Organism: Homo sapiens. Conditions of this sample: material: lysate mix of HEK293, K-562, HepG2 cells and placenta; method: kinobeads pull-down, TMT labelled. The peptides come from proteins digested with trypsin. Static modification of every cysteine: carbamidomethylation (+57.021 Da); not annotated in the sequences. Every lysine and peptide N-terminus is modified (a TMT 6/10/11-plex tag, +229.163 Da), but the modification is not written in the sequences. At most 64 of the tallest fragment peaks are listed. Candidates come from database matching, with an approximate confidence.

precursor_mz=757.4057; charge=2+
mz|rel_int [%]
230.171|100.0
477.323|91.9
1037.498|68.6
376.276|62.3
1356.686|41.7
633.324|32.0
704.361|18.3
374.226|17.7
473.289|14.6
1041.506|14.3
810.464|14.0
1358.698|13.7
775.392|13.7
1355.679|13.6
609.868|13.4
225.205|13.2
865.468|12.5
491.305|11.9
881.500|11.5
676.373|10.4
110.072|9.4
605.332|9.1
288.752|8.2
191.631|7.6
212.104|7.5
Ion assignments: whole tag (230.171), b2 (374.226), y1 (376.276), b3 (473.289), y2 (477.323), a4 (605.332), b4 (633.324), b5 (704.361), b6 (775.392), y5 (810.464), y6 (881.500), b8 (1037.498), y7 (1041.506)
Likeliest peptide: GSVCAAFDTK (confidence 99%)
PTMs: only the fixed ones | Elemental formula: C60[13C]8H110N14[15N]2O20S | Monoisotopic mass: 1512.8012 Da | Precursor error: -2.9 ppm | Matched intensity: 74% | Backbone bonds with an ion: 7 of 9 | Protein: Mitogen-activated protein kinase 14 (MAPK14, Q16539) | Protein positions: 36-45 | Species: Homo sapiens | Peptide ends: one end was not made by the enzyme | Order taken from the database: G1-S2, F7-D8